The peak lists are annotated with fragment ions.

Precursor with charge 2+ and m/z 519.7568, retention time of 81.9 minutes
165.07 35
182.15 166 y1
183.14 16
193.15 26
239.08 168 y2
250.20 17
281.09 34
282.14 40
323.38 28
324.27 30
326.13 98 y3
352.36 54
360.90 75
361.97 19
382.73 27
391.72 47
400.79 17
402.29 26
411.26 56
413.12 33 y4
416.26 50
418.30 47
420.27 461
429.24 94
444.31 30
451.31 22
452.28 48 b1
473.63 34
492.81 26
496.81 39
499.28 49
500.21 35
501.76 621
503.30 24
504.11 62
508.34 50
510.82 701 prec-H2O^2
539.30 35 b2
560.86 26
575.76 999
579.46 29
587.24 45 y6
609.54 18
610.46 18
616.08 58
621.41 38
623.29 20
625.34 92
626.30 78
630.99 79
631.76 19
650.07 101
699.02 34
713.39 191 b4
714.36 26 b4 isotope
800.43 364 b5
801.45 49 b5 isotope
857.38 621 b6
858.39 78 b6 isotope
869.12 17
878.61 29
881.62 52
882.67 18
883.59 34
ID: (tmtpro)-FSSSSGY
Assignment confidence: confident, 99%
Modifications: a TMTpro tag on the N-terminus; Calculated monoisotopic mass: 1037.4990 Da; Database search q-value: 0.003; Organism: Homo sapiens; Precursor neutral mass: 1037.499 Da; Order not fixed by the main ion series: none

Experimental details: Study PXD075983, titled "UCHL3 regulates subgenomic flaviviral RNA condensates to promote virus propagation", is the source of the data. Sampled organism(s): Homo sapiens. Sample details: strain: HEK293; material: streptavidin pulldown of cell lysate; extract: biotinylated proteins (BASU proximity labelling, streptavidin enrichment); mixed conditions: ZIKV sfRNA-BoxB or control RNA motif, Zika virus or mock infection. The protease used was trypsin. The fragmentation method was CID, and the measurements were made on Q Exactive HF. Fragment m/z values are accurate only to about 0.5.